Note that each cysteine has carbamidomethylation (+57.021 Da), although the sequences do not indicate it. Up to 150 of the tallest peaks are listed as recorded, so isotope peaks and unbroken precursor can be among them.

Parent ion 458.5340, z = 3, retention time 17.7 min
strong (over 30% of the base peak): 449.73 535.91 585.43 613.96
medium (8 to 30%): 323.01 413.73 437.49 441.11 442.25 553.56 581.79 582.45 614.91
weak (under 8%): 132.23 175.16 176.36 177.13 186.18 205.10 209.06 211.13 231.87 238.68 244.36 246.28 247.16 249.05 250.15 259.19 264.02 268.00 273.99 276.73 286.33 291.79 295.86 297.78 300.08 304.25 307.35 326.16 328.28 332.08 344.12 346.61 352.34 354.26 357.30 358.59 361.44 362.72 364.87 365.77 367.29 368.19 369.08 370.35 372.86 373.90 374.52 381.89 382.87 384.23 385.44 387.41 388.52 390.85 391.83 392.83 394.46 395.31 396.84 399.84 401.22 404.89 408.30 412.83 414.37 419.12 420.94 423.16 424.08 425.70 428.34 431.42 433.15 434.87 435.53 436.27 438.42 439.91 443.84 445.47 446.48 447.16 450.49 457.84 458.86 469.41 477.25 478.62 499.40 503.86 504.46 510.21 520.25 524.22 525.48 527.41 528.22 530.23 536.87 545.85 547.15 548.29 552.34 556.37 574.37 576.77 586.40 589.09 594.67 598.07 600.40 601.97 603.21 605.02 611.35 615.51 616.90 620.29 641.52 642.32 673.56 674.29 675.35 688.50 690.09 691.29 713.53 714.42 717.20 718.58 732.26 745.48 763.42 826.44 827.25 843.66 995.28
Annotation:
175.16  y1 +R
611.35  y4 +M(ox)CE
370.35  y5(2+) +K
413.73  y6(2+) +S
585.43  y9(2+) +VDE
613.96  y10(2+) +G
205.10  b2 +FG
419.12  b4 +VD
763.42  b7 +ESK
600.40  b10(2+) +M(ox)CE
401.22  b4-H2O
535.91  y8(2+) or b9(2+)
Proposed peptide: FGVDESKM(ox)CER (prob. 0.99)
Modified residues: oxidation on M8
Explained intensity: 43%
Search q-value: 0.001
Species: Trypanosoma brucei
Residues the ladder does not order: V3-D4, M8-E10

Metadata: Sample from Trypanosoma brucei. Conditions of this sample: material: cell lysate; treatment: affinity pull-down with TbUMSBP2 bait; extract: high-salt eluate, SDS-PAGE gel band, tryptic digest. Digestion of the proteins employed trypsin. Fragment spectra were generated by CID and measured on LTQ Orbitrap. The fragment scans are low resolution (about ±0.5 m/z).